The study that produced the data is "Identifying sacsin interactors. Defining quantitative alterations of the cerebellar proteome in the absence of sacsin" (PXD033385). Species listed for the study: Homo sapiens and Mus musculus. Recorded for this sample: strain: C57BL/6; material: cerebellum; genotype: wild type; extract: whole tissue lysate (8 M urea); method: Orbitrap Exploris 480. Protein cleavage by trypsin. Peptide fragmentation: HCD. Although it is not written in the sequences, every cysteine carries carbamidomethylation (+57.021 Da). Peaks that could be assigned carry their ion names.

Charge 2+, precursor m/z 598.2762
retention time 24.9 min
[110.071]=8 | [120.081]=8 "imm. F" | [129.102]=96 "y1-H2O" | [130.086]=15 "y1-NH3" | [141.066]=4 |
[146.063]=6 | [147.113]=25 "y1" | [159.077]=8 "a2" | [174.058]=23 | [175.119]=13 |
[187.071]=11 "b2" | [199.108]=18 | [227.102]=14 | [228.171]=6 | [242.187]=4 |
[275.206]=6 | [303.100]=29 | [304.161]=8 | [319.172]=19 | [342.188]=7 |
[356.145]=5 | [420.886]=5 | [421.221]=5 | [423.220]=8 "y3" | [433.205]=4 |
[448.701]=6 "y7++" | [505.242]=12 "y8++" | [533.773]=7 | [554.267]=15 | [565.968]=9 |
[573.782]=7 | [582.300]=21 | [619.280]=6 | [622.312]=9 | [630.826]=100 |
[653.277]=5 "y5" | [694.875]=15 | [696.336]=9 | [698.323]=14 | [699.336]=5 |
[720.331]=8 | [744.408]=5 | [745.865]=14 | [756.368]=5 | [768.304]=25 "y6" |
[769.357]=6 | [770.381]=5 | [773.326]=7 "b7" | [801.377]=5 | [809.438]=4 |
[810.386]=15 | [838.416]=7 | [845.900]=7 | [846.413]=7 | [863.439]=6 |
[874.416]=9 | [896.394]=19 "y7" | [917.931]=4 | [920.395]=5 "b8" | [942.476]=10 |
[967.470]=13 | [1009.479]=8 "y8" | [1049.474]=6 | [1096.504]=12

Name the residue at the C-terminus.
K (lysine).

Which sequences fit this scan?
GELKDDDFEK - 0.99

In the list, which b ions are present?
b2, b7 and b8.